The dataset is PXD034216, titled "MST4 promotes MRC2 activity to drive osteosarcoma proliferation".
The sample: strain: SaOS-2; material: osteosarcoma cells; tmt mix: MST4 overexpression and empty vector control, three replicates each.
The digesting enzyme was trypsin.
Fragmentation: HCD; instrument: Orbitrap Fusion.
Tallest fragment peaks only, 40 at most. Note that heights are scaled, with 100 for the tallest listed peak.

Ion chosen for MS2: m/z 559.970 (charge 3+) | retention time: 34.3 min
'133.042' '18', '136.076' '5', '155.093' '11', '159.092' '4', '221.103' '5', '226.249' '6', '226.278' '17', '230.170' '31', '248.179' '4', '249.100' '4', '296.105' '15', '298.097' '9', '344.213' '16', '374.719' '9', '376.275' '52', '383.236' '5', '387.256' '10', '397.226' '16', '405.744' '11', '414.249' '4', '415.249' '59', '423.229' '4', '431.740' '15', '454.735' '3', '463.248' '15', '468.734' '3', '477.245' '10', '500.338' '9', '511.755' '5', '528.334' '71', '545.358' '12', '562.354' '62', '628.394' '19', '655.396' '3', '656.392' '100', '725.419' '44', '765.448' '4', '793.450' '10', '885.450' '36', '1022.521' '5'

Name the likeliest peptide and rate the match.
(+229.16)-NALQHC(+57.02)YWK(+229.16) [near certain, 99%]

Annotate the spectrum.
376.275 y1
562.354 y2
725.419 y3
885.450 y4
511.755 y5^2+
344.213 b1
415.249 b2
528.334 b3
656.392 b4
793.450 b5
397.226 b5^2+
477.245 b6^2+
468.734 b6-17^2+
387.256 a2
500.338 a3
628.394 a4
298.097 int. HC(+57.02)
133.042 Imm-C(cam)
136.076 Imm-Y
159.092 Imm-W
230.170 whole tag

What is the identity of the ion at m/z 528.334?
m/z: 528.334 | Ion: b3 | Description: the first 3 residues (NAL), charge 1+